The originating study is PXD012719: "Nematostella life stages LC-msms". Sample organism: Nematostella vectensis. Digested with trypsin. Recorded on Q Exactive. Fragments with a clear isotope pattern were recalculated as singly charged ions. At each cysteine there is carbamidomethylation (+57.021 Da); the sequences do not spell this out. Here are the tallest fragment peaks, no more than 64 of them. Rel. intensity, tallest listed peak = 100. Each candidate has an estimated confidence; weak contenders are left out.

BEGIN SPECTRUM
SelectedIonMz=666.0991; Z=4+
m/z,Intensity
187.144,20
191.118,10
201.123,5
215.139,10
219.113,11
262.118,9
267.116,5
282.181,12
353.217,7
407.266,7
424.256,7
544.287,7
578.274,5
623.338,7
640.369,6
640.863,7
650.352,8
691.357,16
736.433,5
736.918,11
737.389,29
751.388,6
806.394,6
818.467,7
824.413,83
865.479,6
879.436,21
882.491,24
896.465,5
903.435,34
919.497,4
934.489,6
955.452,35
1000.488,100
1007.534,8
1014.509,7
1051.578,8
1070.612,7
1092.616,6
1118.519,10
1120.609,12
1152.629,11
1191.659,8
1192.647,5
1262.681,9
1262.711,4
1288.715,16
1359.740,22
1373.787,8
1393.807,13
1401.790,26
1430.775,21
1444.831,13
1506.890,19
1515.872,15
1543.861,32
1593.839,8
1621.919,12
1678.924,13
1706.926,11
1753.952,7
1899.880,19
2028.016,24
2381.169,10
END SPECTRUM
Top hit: AFLDRFEKLPAIAAYMSSNEFIK
Probability: 99%
Not ruled out: none
PTMs: none
Chemical formula: C124H189N29O34S
Theoretical neutral mass: 2660.3672 Da
Explained intensity: 43%
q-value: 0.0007
Organism: Nematostella vectensis
Neutral mass: 2660.367 Da
Order taken from the database: A1-F2, L3-E7, P10-A11, N19-E20, F21-K23
Annotated peaks: 407.266 (y3 +FIK); 650.352 (y5 +NE); 737.389 (y6 +S); 824.413 (y7 +S); 955.452 (y8 +M); 1118.519 (y9 +Y); 219.113 (b2 +AF); 879.436 (b7); 1007.534 (b8 +K); 1120.609 (b9 +L); 1288.715 (b11 +PA); 1401.790 (b12 +I); 736.918 (b13^2+ +A); 1543.861 (b14 +A); 1706.926 (b15 +Y); 919.497 (b16^2+ +M); 191.118 (a2); 1092.616 (a9); 1373.787 (a12); 1515.872 (a14); 1678.924 (a15); 282.181 (int. LPA); 353.217 (int. PAIA); 424.256 (int. PAIAA)